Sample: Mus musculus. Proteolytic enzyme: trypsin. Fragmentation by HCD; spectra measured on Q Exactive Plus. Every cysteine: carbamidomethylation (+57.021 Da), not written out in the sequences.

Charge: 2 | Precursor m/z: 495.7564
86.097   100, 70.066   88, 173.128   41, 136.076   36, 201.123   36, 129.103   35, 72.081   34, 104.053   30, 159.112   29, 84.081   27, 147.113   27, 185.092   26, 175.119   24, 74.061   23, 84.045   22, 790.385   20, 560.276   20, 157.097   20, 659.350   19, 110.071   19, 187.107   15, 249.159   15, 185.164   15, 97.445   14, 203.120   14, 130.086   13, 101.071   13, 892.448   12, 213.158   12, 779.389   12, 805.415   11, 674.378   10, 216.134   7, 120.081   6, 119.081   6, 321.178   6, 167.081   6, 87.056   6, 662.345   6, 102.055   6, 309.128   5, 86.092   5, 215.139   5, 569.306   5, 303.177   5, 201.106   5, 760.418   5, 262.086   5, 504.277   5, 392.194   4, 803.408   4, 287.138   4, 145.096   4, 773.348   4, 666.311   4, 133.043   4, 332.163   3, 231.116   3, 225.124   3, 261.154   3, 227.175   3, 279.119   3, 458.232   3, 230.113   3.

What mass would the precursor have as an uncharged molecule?
The neutral mass is 989.498 Da, from (m/z − 1.00728) × 2.

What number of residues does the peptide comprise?
8 residues long.

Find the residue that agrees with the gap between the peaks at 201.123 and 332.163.
The residue matching the gap of 131.040 is methionine (M), residue mass 131.040.

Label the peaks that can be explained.
86.097: immonium L/I; 173.128: a2; 201.123: b2; 72.081: immonium V; 104.053: immonium M; 175.119: y1; 84.045: immonium E-H2O; 790.385: y6; 560.276: y4; 659.350: y5; 101.071: immonium Q; 102.055: immonium E; 303.177: y2; 332.163: b3

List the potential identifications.
SLMVQEQR
Estimated confidence: almost certain
Next best: none